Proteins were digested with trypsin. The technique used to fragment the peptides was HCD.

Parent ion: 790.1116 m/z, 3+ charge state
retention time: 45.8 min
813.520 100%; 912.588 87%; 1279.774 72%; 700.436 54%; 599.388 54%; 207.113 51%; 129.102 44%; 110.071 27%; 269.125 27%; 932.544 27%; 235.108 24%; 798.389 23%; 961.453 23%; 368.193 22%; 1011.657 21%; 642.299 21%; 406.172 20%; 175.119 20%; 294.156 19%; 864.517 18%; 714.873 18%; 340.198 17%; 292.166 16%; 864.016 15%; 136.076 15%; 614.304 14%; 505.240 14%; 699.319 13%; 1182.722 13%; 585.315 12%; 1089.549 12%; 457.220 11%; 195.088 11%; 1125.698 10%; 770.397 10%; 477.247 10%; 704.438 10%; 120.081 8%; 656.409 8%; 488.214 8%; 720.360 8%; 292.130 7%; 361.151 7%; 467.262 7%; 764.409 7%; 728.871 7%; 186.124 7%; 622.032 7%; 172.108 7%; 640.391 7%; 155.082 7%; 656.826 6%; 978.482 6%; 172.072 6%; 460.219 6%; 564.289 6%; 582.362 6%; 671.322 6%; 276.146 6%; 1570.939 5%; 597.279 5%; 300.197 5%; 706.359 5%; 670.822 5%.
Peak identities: imm. H 110.071; imm. F 120.081; imm. Y 136.076; PG internal 155.082; GN internal 172.072; y1 175.119; HG internal 195.088; a2 207.113; b2 235.108; PGN internal 269.125; b3 292.130; YK internal 292.166; VHG internal 294.156; y5++ 300.197; PGNV internal 368.193; b4 406.172; HGVY internal 457.220; PGNVV internal 467.262; a5 477.247; b5-NH3 488.214; b5 505.240; y5-NH3 582.362; y5 599.388; a6 614.304; y12++ 640.391; b6 642.299; b13-NH3++ 670.822; a7 671.322; b7 699.319; y6 700.436; y13++ 704.438; b14-NH3++ 720.360; b14++ 728.871; a8 770.397; b8 798.389; y7 813.520; y16++ 864.016; y16++ 13C 864.517; y8 912.588; y17++ 932.544; b9 961.453; y9 1011.657; b10 1089.549; y10 1125.698; y11 1182.722; y12 1279.774; y14 1570.939
Top candidate: SFGNVHGVYKPGNVVLTPTILR
Conf.: very high, 99%
Lower-ranked matches: nothing close
Modified residues: none | Elemental formula: C109H174N30O29 | Precursor mass error: +2.8 ppm | Explained intensity: 85% | Measured neutral mass: 2367.313 Da | Stretches of unproven order: S1-F2, P18-L21